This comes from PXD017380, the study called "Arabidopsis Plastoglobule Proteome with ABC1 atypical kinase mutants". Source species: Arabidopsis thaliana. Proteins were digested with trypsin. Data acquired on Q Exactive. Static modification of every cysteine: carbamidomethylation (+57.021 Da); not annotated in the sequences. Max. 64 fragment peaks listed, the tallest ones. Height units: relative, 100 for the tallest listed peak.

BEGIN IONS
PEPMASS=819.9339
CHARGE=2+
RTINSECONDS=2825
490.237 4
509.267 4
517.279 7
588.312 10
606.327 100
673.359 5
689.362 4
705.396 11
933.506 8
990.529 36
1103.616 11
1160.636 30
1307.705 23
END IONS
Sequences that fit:
1. SLMFGLGDLVPFTNK [99%]
PTMs: none
Formula: C76H119N17O21S
Monoisotopic mass: 1637.8487 Da
Cleavages seen: 7 of 14
Peptide ends: one end was not made by the enzyme
Order taken from the database: S1-M3, D8-L9, P11-K15
Peak assignments: 606.327 [y5], 705.396 [y6], 933.506 [y8], 990.529 [y9], 1103.616 [y10], 1160.636 [y11], 1307.705 [y12], 588.312 [y5-H2O]